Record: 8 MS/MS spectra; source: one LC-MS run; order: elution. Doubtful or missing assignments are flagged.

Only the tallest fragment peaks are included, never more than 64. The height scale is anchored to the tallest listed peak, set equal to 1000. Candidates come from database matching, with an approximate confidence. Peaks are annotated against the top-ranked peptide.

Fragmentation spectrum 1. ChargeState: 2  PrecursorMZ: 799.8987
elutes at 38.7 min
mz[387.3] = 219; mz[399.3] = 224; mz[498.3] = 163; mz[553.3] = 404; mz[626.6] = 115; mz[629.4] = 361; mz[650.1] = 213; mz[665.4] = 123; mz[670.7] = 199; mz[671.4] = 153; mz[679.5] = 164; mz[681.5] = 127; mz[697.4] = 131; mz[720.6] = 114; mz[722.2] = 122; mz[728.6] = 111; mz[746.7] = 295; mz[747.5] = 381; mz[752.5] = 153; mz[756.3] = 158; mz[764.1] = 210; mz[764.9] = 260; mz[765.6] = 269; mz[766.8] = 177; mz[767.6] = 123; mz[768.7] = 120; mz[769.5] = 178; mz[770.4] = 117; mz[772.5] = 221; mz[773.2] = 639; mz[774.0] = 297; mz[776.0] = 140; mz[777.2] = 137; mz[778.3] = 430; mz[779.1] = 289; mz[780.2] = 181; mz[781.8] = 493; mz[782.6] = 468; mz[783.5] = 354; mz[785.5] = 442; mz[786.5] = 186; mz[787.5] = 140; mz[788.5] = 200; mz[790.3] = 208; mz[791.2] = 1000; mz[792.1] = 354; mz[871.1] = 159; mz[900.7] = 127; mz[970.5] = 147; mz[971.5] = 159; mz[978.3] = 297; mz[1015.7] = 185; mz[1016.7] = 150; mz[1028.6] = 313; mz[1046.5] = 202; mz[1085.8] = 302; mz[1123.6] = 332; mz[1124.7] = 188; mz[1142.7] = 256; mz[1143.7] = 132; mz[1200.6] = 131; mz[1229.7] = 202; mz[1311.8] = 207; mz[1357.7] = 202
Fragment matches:
y3	399.3
y4	498.3
b5-H2O	553.3
y5	629.4
y12++	679.5
y6	728.6
y7	785.5
y7 isotope	786.5
precursor-H2O++	791.2
b9	970.5
y8	971.5
y9	1028.6
y10	1142.7
y10 isotope	1143.7
b11	1200.6
y11	1229.7
y12	1357.7
Proposed peptide: [+57.0215]-LAQSNGWGVMVSHR [0.70]; else something else [0.30]

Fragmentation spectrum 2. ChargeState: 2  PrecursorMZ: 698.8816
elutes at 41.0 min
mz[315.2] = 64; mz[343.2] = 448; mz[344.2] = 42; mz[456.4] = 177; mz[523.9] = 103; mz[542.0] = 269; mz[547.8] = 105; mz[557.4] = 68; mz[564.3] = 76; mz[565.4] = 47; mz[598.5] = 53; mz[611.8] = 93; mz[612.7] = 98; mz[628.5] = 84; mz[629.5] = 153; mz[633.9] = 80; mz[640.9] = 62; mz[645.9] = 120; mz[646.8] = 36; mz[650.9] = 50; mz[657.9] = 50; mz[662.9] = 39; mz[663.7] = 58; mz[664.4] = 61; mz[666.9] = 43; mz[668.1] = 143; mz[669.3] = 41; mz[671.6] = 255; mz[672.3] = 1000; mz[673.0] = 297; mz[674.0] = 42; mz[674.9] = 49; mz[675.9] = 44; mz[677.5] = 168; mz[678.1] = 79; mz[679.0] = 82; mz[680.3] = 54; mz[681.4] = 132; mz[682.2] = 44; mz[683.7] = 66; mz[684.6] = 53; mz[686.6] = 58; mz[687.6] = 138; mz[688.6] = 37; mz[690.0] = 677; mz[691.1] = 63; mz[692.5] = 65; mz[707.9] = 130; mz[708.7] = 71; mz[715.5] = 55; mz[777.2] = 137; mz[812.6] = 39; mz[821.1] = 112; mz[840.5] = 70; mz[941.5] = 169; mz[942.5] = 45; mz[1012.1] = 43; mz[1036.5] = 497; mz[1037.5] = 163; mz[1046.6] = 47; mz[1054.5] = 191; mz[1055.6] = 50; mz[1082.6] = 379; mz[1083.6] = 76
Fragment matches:
b3	315.2
y3	343.2
y4	456.4
y11++	542.0
y5	557.4
y12++	598.5
y6	628.5
y13++	633.9
b7-NH3	681.4
b7-NH3 isotope	682.2
precursor-H2O++	690.0
b9	840.5
b10	941.5
b10 isotope	942.5
b11-H2O	1036.5
b11	1054.5
b11 isotope	1055.6
y11	1082.6
y11 isotope	1083.6
Proposed peptide: [+43.0058]-SALPAQSAATLPAR [0.85]; else something else [0.15]

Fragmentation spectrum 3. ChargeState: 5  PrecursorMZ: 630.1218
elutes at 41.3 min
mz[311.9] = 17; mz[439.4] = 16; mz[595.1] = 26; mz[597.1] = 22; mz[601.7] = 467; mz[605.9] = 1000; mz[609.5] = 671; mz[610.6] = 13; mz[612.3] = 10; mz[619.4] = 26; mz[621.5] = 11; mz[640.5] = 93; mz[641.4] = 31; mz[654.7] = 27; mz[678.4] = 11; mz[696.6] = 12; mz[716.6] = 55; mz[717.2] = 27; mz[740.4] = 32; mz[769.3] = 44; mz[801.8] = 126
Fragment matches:
b6	640.5
b6 isotope	641.4
Proposed peptide: RVIISAPSADAPMFVM[+57.0215]GVNHEKYDNSLK [0.10]; else RVIISAPSADAPM[+57.0215]FVMGVNHEKYDNSLK [0.10]; else RVIISAPSADAPMFVMGVNH[+57.0215]EKYDNSLK [0.10]; else something else [0.70]
The fragments leave the site open.

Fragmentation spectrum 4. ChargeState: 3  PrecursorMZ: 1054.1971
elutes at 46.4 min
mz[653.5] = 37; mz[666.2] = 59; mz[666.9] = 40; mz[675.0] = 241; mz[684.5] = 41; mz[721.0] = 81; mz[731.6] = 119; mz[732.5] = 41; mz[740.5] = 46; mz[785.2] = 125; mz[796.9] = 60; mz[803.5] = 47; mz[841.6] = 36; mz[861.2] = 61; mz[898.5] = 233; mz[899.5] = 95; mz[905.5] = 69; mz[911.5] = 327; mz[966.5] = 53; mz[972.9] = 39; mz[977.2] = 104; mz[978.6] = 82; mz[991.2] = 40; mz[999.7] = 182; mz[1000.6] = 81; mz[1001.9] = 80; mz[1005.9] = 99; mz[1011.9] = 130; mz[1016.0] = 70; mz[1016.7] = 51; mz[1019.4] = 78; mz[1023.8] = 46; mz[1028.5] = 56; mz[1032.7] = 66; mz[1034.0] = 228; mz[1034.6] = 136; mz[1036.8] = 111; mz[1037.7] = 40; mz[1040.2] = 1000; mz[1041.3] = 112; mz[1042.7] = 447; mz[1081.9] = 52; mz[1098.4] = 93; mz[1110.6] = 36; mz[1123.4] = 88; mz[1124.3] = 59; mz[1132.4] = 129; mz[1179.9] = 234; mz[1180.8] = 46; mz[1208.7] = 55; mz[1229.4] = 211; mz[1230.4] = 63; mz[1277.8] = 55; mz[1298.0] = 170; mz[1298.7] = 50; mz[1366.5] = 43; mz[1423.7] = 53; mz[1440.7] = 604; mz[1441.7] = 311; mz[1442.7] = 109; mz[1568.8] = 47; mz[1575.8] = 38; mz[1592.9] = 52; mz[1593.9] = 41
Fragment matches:
y13++	721.0
b13++	740.5
y14++	785.2
b14++	796.9
b7	803.5
y15++	841.6
b15++	861.2
y8	898.5
y8 isotope	899.5
y24+++	911.5
y18++	977.2
y26+++	978.6
y9	999.7
y9 isotope	1000.6
b27+++	1005.9
b19++	1081.9
y20++ or y10	1098.4
b20-H2O++	1123.4
b20++	1132.4
y21++	1179.9
b10	1208.7
y22++ or y11	1229.4
b23++	1277.8
y23++	1298.0
y13	1440.7
y13 isotope	1441.7
y14	1568.8
b14	1592.9
b14 isotope	1593.9
Proposed peptide: [+43.0058]-ALSDHHVYLEGTLLKPNMVTPGHAC[+57.0215]TQK [0.65]; else something else [0.35]

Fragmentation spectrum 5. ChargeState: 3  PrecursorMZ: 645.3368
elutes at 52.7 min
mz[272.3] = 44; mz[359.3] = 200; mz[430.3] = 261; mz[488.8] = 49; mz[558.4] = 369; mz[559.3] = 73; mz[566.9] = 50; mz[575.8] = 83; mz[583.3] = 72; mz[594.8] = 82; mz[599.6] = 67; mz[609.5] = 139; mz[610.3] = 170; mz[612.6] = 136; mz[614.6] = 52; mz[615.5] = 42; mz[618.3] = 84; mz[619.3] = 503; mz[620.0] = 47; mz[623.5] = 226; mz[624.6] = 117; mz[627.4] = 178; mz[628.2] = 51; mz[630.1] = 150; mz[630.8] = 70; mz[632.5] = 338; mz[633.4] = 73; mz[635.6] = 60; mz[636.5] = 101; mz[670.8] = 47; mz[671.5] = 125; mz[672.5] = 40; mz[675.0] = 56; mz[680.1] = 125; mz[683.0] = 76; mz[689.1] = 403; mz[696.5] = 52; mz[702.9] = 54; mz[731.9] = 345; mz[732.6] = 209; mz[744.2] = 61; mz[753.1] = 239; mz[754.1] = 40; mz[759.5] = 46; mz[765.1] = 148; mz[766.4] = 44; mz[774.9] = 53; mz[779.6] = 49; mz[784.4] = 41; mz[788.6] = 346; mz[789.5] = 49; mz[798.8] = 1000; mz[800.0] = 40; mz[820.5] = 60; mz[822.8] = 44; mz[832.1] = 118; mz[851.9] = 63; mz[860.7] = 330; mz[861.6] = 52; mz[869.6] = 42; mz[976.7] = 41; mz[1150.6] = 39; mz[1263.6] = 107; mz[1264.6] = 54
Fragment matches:
y2	272.3
y3	359.3
y4	430.3
y5	558.4
y5 isotope	559.3
b9-H2O++	566.9
b9++	575.8
b10-H2O++	623.5
b10++	632.5
y6	671.5
y6 isotope	672.5
b11-H2O++	680.1
b11++	689.1
b12++	753.1
y7-H2O	766.4
y7	784.4
b13++	788.6
b14++	832.1
y14++	860.7
b9	1150.6
b10	1263.6
b10 isotope	1264.6
Proposed peptide: TLDSWRDEFLIQASPR [0.80]; else something else [0.20]

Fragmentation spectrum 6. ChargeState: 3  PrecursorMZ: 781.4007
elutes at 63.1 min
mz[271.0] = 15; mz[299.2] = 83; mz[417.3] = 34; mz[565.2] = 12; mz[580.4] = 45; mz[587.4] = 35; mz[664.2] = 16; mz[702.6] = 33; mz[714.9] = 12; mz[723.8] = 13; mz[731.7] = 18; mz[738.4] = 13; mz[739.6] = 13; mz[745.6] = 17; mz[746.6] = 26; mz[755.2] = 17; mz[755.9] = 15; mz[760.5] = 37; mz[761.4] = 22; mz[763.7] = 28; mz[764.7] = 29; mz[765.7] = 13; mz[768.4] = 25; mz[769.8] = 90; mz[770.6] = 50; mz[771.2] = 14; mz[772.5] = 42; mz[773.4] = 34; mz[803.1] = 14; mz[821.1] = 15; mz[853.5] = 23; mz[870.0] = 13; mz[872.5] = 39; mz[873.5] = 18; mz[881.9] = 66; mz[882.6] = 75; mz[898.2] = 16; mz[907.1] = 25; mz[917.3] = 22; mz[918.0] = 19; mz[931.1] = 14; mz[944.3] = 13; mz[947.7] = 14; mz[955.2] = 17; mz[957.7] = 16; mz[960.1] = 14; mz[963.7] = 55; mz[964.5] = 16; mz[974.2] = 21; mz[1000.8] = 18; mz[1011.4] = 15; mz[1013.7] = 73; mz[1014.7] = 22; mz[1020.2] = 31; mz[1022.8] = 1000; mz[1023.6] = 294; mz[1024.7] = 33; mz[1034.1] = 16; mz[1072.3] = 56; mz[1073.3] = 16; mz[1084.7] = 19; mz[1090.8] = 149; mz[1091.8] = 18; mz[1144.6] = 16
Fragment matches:
b3	299.2
y3	417.3
b6	580.4
y5	587.4
y8	872.5
y8 isotope	873.5
y17++	881.9
b19++	907.1
b20++	963.7
y19++	974.2
y20-H2O++	1013.7
b21++	1020.2
y20++	1022.8
y21++	1072.3
Proposed peptide: [+43.0058]-GVVPLAGTDGETTTQGLDGLLER [0.85]; else something else [0.15]

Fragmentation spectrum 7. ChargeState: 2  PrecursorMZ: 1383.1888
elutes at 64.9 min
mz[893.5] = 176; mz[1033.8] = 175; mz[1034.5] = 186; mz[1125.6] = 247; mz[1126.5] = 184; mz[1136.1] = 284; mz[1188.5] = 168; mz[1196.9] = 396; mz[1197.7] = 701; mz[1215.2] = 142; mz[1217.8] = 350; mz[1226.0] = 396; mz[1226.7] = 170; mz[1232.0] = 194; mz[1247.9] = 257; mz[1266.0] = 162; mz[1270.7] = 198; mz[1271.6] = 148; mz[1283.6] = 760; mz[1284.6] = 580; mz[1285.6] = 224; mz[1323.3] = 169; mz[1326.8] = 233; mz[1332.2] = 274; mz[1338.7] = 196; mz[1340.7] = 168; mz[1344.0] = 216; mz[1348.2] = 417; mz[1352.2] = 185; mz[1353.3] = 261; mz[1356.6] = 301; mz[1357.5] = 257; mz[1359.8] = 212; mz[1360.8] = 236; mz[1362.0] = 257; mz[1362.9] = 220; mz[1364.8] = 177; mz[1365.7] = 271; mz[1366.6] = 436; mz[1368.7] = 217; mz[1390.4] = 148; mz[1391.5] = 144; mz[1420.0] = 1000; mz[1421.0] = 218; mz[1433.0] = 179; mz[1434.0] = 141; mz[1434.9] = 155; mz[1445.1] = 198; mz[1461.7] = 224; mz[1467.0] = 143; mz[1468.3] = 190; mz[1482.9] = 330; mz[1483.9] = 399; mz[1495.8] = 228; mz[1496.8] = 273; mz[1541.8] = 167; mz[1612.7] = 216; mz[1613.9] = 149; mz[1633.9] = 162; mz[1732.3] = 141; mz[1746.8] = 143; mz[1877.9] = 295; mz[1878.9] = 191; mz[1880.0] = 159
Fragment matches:
y8	893.5
y10	1125.6
y10 isotope	1126.5
y22++	1226.0
b11	1270.7
b11 isotope	1271.6
y12	1283.6
y12 isotope	1284.6
y24++	1326.8
b12-H2O or y13-NH3	1365.7
b13	1482.9
y14	1495.8
Proposed peptide: LTTPTYGDLNH[+57.0215]LVSATMSGVTTC[+57.0215]LR [0.15]; else [+57.0215]-LTTPTYGDLNHLVSATMSGVTTC[+57.0215]LR [0.15]; else LTTPTYGD[+57.0215]LNHLVSATMSGVTTC[+57.0215]LR [0.10]; else something else [0.60]
The fragments leave the site open.

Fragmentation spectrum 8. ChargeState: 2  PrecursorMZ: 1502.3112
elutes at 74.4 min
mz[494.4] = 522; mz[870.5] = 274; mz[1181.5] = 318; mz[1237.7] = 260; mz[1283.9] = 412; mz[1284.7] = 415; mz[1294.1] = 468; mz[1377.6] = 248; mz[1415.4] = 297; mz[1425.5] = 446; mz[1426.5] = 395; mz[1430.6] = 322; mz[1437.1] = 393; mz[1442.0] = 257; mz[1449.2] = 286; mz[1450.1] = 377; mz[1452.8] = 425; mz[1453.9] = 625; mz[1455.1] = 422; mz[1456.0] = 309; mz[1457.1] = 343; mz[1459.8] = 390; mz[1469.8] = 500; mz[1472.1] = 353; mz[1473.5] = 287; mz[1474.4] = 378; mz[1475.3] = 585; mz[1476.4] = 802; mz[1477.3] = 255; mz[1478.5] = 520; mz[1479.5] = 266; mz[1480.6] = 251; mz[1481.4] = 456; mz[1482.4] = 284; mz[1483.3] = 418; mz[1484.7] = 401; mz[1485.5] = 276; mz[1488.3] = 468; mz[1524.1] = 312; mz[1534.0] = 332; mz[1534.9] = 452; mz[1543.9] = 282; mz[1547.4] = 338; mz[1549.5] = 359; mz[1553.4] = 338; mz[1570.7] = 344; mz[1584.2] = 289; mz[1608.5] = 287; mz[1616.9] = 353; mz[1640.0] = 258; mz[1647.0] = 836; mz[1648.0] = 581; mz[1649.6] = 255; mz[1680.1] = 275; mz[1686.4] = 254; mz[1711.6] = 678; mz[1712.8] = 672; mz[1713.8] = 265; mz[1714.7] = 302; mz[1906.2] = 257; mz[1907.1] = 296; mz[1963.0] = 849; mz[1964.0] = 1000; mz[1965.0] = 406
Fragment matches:
y4	494.4
b8	870.5
y28-H2O++	1449.2
b15	1469.8
y14	1534.0
y15	1647.0
y15 isotope	1648.0
y18	1906.2
y18 isotope	1907.1
y19	1963.0
y19 isotope	1964.0
Proposed peptide: SITDIINIGIGGSDLGPLMVTEALKPYSK with an M+1 precursor [0.80]; else something else [0.20]

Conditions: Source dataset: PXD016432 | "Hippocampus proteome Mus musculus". The specimen is from Mus musculus. Proteolysis: trypsin. Acquisition: CID on Orbitrap Fusion ETD. MS2 resolution: low (0.5 m/z tolerance).